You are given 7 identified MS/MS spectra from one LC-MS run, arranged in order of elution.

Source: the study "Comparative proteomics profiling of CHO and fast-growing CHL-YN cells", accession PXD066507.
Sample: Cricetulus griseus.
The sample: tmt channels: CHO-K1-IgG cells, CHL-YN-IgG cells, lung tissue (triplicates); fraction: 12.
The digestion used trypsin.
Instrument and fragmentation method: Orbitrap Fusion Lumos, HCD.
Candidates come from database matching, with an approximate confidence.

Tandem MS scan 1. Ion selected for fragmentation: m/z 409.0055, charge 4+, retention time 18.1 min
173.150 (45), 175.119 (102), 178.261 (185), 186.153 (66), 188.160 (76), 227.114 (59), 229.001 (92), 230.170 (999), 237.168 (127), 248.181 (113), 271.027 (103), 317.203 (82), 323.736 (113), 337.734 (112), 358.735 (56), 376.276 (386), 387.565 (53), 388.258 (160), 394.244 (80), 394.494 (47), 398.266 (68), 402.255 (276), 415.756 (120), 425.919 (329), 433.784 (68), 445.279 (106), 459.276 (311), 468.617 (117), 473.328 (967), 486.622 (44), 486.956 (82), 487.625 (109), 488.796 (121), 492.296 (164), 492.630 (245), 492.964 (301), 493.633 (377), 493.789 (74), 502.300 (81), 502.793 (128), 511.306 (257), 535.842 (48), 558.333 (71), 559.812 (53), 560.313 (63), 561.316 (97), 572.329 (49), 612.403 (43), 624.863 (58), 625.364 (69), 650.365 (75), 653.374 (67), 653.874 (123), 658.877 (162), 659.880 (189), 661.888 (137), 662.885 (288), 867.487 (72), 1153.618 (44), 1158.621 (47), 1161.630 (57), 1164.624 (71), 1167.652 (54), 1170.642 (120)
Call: [TMT6plex]-SK[TMT6plex]ENSRPK[TMT6plex], probability 0.99
Theoretical neutral mass: 1631.9927 Da
Matched intensity: 40%
Identified fragments: 230.170 (tag ion); 473.328 (y2); 376.276 (y1); 459.276 (b4++); 402.255 (b3++); 502.793 (b5++); 237.168 (y2++); 415.756 (y5++); 337.734 (b2++); 317.203 (b1); 493.789 (b5-H2O++); 358.735 (y4++); 387.565 (b6+++); 572.329 (b6-NH3++); 612.403 (y3-NH3)

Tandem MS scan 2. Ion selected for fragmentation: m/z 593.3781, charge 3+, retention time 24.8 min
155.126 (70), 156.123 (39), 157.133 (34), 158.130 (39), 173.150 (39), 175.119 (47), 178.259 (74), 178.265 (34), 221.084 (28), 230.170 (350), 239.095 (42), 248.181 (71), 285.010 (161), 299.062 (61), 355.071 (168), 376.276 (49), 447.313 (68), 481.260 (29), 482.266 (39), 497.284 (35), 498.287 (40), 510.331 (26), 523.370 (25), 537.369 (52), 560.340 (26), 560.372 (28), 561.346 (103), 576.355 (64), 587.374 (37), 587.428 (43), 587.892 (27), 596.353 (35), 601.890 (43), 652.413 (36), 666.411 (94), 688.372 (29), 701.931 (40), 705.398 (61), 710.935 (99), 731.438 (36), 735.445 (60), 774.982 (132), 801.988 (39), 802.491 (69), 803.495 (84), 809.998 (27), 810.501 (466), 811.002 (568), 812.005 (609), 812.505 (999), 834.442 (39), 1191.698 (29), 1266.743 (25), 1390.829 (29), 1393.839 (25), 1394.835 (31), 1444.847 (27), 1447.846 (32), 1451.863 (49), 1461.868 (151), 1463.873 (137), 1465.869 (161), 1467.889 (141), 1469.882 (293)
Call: [TMT6plex]-K[TMT6plex]K[TMT6plex]EEEAK[TMT6plex], probability 0.90
Theoretical neutral mass: 1777.1121 Da
Matched intensity: 16%
Identified fragments: 230.170 (tag ion); 666.411 (b5++); 447.313 (y2); 576.355 (y3); 705.398 (y4); 537.369 (b3++); 376.276 (y1); 587.428 (b1); 601.890 (b4++); 701.931 (b6++); 834.442 (y5); 587.374 (precursor-H2O+++); 596.353 (y6++); 1191.698 (y6); 688.372 (y4-NH3)

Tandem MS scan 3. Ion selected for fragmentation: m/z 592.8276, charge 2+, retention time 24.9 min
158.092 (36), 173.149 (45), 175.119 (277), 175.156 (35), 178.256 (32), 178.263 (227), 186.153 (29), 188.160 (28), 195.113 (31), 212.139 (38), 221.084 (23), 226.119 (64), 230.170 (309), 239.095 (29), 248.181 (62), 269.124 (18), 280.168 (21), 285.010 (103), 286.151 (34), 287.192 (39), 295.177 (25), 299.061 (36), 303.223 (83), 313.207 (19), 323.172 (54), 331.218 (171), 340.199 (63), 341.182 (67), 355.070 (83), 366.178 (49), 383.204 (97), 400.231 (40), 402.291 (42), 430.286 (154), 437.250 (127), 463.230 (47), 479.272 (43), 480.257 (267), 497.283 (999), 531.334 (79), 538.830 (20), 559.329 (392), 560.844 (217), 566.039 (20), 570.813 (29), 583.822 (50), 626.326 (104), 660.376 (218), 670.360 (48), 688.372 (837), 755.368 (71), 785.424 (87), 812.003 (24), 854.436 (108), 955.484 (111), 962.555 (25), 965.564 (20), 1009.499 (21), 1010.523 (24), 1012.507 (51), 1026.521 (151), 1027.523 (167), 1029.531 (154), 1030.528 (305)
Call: [TMT6plex]-TVEEPPQR, probability 0.99
Theoretical neutral mass: 1183.6400 Da
Matched intensity: 65%
Identified fragments: 497.283 (y4); 688.372 (b4); 559.329 (b3); 230.170 (tag ion); 175.119 (y1); 480.257 (y4-NH3); 660.376 (a4); 331.218 (b1); 430.286 (b2); 854.436 (y7); 626.326 (y5); 383.204 (y3-NH3); 785.424 (b5); 303.223 (a1); 531.334 (a3); 755.368 (y6); 226.119 (internal PQ); 323.172 (internal PPQ); 583.822 (precursor-H2O++); 670.360 (b4-H2O); 479.272 (y4-H2O); 402.291 (a2); 400.231 (y3); 158.092 (y1-NH3); 286.151 (y2-NH3); 195.113 (internal PP)

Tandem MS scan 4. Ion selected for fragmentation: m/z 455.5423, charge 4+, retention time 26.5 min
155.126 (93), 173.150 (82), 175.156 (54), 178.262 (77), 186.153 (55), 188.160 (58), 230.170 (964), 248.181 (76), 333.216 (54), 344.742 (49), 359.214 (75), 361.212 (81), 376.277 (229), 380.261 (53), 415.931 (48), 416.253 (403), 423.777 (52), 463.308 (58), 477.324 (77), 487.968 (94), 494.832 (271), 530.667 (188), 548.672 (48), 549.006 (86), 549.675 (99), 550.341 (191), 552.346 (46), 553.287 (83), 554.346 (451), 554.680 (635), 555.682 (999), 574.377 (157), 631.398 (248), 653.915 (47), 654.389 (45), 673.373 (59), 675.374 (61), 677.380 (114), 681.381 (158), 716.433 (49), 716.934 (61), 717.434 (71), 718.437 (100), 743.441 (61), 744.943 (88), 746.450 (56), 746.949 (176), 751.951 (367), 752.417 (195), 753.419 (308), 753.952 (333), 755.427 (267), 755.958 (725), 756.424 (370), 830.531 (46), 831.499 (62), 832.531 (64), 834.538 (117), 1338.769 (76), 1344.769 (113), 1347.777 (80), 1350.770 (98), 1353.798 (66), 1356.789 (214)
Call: [TMT6plex]-EK[TMT6plex]DK[TMT6plex]GPTK[TMT6plex], probability 0.90
Theoretical neutral mass: 1818.1386 Da
Matched intensity: 24%
Identified fragments: 230.170 (tag ion); 416.253 (b3++); 494.832 (y5++); 631.398 (y4); 376.277 (y1); 574.377 (y3); 477.324 (y2); 359.214 (b1); 831.499 (b3); 415.931 (b5+++); 552.346 (y6++)

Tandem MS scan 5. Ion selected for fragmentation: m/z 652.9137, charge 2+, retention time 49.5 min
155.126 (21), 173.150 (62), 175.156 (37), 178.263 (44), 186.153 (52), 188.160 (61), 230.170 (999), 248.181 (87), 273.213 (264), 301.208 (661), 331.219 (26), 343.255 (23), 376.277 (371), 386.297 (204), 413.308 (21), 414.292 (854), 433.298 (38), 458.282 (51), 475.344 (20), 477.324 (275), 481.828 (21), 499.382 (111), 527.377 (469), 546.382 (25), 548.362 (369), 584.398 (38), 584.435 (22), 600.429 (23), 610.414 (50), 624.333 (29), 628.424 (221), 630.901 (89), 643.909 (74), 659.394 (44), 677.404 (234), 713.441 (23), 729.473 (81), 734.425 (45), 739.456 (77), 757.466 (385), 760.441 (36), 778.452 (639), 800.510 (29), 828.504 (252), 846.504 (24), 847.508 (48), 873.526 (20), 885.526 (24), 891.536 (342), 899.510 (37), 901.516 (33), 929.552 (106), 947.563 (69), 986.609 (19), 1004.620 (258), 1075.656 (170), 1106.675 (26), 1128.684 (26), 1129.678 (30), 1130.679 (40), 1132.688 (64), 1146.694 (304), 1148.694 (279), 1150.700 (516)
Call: [TMT6plex]-ALITEATK[TMT6plex], probability 0.99
Theoretical neutral mass: 1303.8117 Da
Matched intensity: 75%
Identified fragments: 230.170 (tag ion); 414.292 (b2); 301.208 (b1); 778.452 (y5); 527.377 (b3); 757.466 (b5); 376.277 (y1); 548.362 (y3); 891.536 (y6); 477.324 (y2); 273.213 (a1); 1004.620 (y7); 828.504 (b6); 677.404 (y4); 628.424 (b4); 386.297 (a2); 499.382 (a3); 929.552 (b7); 729.473 (a5); 739.456 (b5-H2O); 643.909 (precursor-H2O++); 610.414 (b4-H2O); 659.394 (y4-H2O); 760.441 (y5-H2O); 800.510 (a6); 600.429 (a4); 873.526 (y6-H2O); 986.609 (y7-H2O)

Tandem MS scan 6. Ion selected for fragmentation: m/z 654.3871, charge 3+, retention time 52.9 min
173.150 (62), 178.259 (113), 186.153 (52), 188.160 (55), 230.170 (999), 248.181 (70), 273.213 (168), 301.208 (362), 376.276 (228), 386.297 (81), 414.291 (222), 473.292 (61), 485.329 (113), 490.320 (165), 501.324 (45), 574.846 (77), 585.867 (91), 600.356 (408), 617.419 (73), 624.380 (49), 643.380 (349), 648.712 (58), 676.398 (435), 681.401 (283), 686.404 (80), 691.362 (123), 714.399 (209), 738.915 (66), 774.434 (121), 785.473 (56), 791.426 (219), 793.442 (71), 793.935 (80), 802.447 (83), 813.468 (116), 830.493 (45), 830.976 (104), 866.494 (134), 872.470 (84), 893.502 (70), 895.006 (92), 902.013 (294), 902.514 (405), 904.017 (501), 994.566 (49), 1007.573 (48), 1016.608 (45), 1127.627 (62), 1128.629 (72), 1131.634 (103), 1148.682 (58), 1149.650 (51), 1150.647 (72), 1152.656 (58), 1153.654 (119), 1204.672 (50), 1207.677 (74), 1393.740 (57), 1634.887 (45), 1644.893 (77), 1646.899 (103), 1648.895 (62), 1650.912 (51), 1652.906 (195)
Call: [TMT6plex]-AIADNVK[TMT6plex]DWNK[TMT6plex], probability 0.99
Theoretical neutral mass: 1960.1350 Da
Matched intensity: 58%
Identified fragments: 230.170 (tag ion); 676.398 (y3); 600.356 (b4); 301.208 (b1); 643.380 (b8++); 681.401 (y7++); 376.276 (y1); 414.291 (b2); 791.426 (y4); 714.399 (b5); 273.213 (a1); 490.320 (y2); 774.434 (y9++); 813.468 (b6); 485.329 (b3); 830.976 (y10++); 585.867 (b7++); 386.297 (a2); 686.404 (a5); 574.846 (y5++); 793.442 (b10++); 738.915 (y8++); 473.292 (y2-NH3); 648.712 (precursor-NH3+++); 1148.682 (y5); 785.473 (a6); 624.380 (y6++)

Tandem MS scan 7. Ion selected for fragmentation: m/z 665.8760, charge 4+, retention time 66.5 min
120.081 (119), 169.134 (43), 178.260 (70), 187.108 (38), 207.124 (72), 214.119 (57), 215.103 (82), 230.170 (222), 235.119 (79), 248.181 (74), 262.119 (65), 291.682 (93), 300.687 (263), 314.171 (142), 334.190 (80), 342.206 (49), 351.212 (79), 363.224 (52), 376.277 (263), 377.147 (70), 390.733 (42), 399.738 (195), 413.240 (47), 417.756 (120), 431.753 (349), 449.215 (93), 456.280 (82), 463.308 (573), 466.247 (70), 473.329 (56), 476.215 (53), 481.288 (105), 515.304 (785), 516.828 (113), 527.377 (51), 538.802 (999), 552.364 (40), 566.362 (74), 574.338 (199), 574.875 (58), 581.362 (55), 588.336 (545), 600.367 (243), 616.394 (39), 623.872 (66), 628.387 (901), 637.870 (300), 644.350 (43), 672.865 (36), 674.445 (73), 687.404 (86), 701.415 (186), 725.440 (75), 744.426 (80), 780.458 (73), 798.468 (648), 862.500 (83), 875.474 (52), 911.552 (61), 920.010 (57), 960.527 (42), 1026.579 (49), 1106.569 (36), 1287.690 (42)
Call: [TMT6plex]-GLDIPHVDVVVNFDIPTHSK[TMT6plex], probability 0.99
Theoretical neutral mass: 2659.4739 Da
Matched intensity: 86%
Identified fragments: 538.802 (b8++); 628.387 (b4); 515.304 (b3); 798.468 (y5); 463.308 (y2); 588.336 (b9++); 431.753 (b6++); 637.870 (b10++); 376.277 (y1); 300.687 (y3++); 600.367 (y3); 230.170 (tag ion); 399.738 (y5++); 701.415 (y4); 314.171 (internal VDV); 120.081 (immonium F); 481.288 (b7++); 291.682 (y3-H2O++); 449.215 (internal PHVD); 687.404 (b11++); 862.500 (b6); 215.103 (internal VD); 456.280 (y6++); 334.190 (internal PHV); 744.426 (b12++); 235.119 (internal PH); 351.212 (y4++); 725.440 (b5); 780.458 (y5-H2O); 207.124 (internal PH-CO); 377.147 (internal NFD); 262.119 (internal NF); 911.552 (y6); 214.119 (internal VN); 476.215 (internal VNFD); 875.474 (b14++); 342.206 (y4-H2O++); 1026.579 (y7); 413.240 (internal VDVV); 644.350 (y9++); 1287.690 (y9); 390.733 (y5-H2O++); 187.108 (internal VD-CO)